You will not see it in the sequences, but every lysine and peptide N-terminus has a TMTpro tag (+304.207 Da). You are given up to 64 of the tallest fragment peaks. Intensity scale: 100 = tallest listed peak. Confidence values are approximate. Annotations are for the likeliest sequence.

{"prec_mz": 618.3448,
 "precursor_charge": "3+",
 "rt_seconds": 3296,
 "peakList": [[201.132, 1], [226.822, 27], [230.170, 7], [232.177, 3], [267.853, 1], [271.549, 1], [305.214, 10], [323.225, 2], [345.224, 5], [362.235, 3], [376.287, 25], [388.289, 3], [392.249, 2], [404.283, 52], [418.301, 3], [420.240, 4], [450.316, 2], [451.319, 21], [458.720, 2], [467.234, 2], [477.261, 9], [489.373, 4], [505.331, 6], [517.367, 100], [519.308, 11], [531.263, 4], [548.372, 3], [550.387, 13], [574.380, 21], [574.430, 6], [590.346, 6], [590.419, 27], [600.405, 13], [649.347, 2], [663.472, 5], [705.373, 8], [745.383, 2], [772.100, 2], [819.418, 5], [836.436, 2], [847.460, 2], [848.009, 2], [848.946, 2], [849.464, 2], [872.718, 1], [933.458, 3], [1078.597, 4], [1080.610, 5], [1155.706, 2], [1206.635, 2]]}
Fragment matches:
ion	m/z
y1	451.319
y2	550.387
y3	663.472
b1	362.235
b2	477.261
b3	590.346
b4	705.373
b5	819.418
b6	933.458
cleaved tag	305.214
Suggested sequence: GN[Deamidated]LDNNQELVK (99%)
Modifications: deamidation on N2
Formula: C67[13C]14H135N17[15N]4O27
Matched intensity: 18%
From protein: Isocitrate dehydrogenase [NADP] (icdA, Q6MH39)
Position in protein: 343-353
Organism: Bdellovibrio bacteriovorus

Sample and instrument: The digesting enzyme was trypsin. The instrument was Orbitrap Fusion Lumos.